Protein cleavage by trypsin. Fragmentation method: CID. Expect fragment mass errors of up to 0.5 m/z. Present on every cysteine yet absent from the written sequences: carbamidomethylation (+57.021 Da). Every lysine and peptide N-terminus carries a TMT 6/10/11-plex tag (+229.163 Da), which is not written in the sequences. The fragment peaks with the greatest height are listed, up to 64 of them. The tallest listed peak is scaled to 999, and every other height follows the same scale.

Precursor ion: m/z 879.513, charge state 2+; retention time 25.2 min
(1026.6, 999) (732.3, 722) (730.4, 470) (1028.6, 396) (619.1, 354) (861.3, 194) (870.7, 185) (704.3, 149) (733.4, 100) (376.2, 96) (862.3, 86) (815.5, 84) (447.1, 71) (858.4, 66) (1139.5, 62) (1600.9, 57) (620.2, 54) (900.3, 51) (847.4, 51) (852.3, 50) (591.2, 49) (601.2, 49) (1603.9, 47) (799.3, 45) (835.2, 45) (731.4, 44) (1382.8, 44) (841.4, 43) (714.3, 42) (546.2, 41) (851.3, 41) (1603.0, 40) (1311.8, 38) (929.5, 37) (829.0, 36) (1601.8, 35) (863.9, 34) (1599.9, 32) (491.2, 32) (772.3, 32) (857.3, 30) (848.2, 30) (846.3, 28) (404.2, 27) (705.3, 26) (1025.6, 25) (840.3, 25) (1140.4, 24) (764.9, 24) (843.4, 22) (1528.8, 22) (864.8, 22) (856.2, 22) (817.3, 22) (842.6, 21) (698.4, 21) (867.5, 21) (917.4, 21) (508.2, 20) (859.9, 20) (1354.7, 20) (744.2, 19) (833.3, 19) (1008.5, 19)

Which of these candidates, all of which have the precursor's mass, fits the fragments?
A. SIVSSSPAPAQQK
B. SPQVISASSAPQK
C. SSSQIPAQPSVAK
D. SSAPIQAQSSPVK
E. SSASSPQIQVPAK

C

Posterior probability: 0.99
Peak identities: 1026.6: y8; 732.3: b5; 730.4: y5; 1028.6: b8; 619.1: b4; 870.7: precursor-H2O++; 704.3: a5; 733.4: b5 iso1; 376.2: y1; 447.1: y2; 858.4: y6; 1139.5: y9; 620.2: b4 iso1; 900.3: b7; 591.2: a4; 601.2: b4-H2O; 731.4: y5 iso1; 1382.8: b12; 841.4: y6-NH3; 714.3: b5-H2O; 546.2: y3; 929.5: y7; 491.2: b3; 404.2: b2; 840.3: y6-H2O; 1140.4: y9 iso1; 1008.5: y8-H2O